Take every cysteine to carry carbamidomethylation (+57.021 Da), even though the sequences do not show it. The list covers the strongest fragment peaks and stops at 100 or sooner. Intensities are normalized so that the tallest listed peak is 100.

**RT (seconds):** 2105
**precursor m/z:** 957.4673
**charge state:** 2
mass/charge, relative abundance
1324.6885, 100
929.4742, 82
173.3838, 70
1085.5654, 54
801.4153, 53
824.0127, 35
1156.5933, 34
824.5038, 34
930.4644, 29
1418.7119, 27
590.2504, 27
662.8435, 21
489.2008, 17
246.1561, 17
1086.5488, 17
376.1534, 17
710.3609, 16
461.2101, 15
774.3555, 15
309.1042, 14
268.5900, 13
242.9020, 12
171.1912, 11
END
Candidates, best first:
1. [+42.0106]-AIDM[+15.9949]TPAAGVGAPTDLEAR (highly likely)
Formula: C80H132N22O30S; Calculated mass: 1912.9200 Da; Precursor mass error: +0.0 ppm; Intensity explained: 60%; Bonds covered: 7 of 18; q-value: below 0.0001; Observed mass: 1912.920 Da; Order not shown by the fragments: A1-M4, P6-A7, G9-V10, G11-A12, P13-E17, A18-R19
Fragment annotation: 246.1561 = y2; 376.1534 = int(IDM[+15.9949]); 461.2101 = a4; 489.2008 = b4; 590.2504 = b5; 662.8435 = y14 2+; 801.4153 = y7; 929.4742 = y9; 1085.5654 = y11; 1156.5933 = y12; 1324.6885 = y14

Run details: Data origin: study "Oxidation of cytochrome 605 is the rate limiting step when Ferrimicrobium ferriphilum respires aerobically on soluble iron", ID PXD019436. Species sampled: Ferrimicrobium acidiphilum DSM 19497. Digestion: trypsin. These are HCD spectra acquired on Orbitrap Fusion.